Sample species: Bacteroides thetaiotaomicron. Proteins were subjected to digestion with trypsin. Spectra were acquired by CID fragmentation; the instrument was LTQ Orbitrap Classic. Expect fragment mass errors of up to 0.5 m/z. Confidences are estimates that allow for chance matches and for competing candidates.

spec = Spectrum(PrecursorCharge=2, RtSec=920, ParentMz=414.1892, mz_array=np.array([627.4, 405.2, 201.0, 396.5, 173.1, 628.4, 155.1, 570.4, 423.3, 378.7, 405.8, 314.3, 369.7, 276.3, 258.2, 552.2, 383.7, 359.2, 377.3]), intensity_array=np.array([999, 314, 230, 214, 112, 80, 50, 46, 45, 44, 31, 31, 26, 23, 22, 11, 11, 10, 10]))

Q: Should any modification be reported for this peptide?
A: Yes: oxidation on M5.

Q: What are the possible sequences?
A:
  AEGFM[Oxidation]TR	0.99

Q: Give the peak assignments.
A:
- 627.4: y5
- 201.0: b2
- 173.1: a2
- 628.4: y5 isotope
- 570.4: y4
- 423.3: y3
- 378.7: y6²⁺
- 314.3: y5²⁺
- 369.7: y6-H2O²⁺
- 276.3: y2

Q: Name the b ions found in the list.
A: b2.

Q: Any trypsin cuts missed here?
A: No.